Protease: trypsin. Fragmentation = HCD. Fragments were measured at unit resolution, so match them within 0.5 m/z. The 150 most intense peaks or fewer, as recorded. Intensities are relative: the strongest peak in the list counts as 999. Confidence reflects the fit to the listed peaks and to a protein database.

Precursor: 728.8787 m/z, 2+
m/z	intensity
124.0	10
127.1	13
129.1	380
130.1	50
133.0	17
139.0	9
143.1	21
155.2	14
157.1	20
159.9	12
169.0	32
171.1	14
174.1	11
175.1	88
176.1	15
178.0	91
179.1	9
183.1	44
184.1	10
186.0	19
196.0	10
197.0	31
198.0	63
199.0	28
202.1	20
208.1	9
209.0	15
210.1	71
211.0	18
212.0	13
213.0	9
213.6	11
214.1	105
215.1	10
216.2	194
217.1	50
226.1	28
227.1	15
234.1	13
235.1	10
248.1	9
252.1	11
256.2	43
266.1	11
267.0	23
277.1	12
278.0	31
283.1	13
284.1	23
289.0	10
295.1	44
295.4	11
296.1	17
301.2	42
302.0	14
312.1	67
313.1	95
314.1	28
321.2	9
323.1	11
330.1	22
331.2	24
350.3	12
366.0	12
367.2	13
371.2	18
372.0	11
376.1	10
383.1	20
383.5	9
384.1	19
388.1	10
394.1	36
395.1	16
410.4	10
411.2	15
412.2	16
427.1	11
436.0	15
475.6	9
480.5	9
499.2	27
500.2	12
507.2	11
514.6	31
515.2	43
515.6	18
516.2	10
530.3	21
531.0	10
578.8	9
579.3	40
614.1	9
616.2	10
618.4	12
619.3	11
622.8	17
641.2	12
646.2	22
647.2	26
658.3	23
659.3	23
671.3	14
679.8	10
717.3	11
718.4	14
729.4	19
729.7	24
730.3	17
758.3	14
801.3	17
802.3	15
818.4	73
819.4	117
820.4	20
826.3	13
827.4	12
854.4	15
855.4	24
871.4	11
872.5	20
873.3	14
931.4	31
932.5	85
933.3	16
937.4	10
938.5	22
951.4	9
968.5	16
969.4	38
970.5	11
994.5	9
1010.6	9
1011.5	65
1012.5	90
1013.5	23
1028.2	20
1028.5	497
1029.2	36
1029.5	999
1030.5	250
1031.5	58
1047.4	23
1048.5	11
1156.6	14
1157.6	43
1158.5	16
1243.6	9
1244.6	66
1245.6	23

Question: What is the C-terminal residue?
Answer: It is arginine (R).

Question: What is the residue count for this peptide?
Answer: Residue count: 12.

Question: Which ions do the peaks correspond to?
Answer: y1 (175.1), y2 (312.1), y3 (383.1), y4 (530.3), y5 (658.3), y6 (818.4), y7 (931.4), y8 (1028.5), b2 (214.1), b3 (301.2), y1-H2O (157.1), y2-NH3 (295.1), y8-NH3 (1011.5), b3-NH3 (284.1)

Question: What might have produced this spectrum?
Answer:
1) VNSKPIC[Carbamidomethyl]QFAHR (high)

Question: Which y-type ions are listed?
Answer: y1, y2, y3, y4, y5, y6, y7 and y8.

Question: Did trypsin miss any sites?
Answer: Zero.